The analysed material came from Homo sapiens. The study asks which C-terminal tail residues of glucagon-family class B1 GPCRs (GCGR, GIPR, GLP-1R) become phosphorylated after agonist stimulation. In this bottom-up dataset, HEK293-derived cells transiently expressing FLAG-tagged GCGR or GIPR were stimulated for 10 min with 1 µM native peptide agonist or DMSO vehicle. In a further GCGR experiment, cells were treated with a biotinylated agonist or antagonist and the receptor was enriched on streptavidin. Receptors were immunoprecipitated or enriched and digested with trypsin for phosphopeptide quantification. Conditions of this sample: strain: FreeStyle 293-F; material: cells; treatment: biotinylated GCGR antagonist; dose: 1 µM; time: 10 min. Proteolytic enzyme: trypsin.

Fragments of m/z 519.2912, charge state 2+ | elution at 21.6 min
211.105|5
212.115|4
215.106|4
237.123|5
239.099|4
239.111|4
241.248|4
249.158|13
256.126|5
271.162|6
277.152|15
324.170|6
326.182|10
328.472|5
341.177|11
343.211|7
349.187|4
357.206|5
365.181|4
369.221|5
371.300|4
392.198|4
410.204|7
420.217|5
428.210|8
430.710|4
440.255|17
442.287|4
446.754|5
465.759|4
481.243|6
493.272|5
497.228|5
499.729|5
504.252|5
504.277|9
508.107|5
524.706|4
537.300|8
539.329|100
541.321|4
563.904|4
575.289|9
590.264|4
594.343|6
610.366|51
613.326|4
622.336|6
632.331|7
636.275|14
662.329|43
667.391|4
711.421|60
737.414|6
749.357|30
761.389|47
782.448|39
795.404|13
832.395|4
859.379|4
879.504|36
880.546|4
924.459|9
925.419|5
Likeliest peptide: (cam)-TPATAPVPAR (0.80); else something unlisted (0.20)
Peaks accounted for:
211.105|5 (none)
212.115|4 (none)
215.106|4 (none)
237.123|5 (none)
239.099|4 (none)
239.111|4 (none)
241.248|4 (none)
249.158|13 (none)
256.126|5 (b2)
271.162|6 (none)
277.152|15 (none)
324.170|6 (none)
326.182|10 (y3-NH3)
328.472|5 (none)
341.177|11 (none)
343.211|7 (y3)
349.187|4 (none)
357.206|5 (none)
365.181|4 (none)
369.221|5 (none)
371.300|4 (none)
392.198|4 (none)
410.204|7 (b4-H2O)
420.217|5 (none)
428.210|8 (b4)
430.710|4 (none)
440.255|17 (y9 2+)
442.287|4 (none)
446.754|5 (none)
465.759|4 (none)
481.243|6 (b5-H2O)
493.272|5 (none)
497.228|5 (none)
499.729|5 (none)
504.252|5 (none)
504.277|9 (none)
508.107|5 (none)
524.706|4 (none)
537.300|8 (int PATAPV)
539.329|100 (y5)
541.321|4 (none)
563.904|4 (none)
575.289|9 (none)
590.264|4 (none)
594.343|6 (none)
610.366|51 (y6)
613.326|4 (none)
622.336|6 (none)
632.331|7 (none)
636.275|14 (none)
662.329|43 (none)
667.391|4 (none)
711.421|60 (y7)
737.414|6 (none)
749.357|30 (none)
761.389|47 (none)
782.448|39 (y8)
795.404|13 (none)
832.395|4 (none)
859.379|4 (none)
879.504|36 (y9)
880.546|4 (none)
924.459|9 (none)
925.419|5 (none)